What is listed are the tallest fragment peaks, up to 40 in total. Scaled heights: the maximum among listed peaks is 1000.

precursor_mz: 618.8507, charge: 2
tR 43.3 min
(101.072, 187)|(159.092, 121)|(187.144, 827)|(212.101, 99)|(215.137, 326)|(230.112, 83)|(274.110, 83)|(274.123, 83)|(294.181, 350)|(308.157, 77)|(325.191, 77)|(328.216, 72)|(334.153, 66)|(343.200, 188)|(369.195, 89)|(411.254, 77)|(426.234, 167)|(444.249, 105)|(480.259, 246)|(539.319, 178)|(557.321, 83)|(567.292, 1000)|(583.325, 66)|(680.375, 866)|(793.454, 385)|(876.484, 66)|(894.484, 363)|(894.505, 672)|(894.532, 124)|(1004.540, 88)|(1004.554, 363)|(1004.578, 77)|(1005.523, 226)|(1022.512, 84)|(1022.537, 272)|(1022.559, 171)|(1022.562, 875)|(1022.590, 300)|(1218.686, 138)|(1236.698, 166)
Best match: TLQTIISWFK
Conf.: secure
Mods: none
Molecular formula: C60H93N13O15
Theoretical neutral mass: 1235.6914 Da
Precursor mass error: -3.7 ppm
Intensity explained: 76%
Bond coverage: 7 of 9
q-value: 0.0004
Order taken from the database: T1-L2, F9-K10
Ion assignments: imm W = 159.092, a2 = 187.144, internal QT-H2O = 212.101, b2 = 215.137, internal QT = 230.112, y2 = 294.181, b3-H2O = 325.191, internal WF = 334.153, b3 = 343.200, b4-H2O = 426.234, b4 = 444.249, y3 = 480.259, b5-H2O = 539.319, b5 = 557.321, y4 = 567.292, y5 = 680.375, y6 = 793.454, y7-H2O = 876.484, y7 = 894.505, y8-H2O = 1004.554, y8-NH3 = 1005.523, y8 = 1022.562, p = 1236.698

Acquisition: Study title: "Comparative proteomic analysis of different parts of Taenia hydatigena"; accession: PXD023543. This sample is of Taenia hydatigena origin. The peptides result from digestion with trypsin. Source instrument: TripleTOF 5600.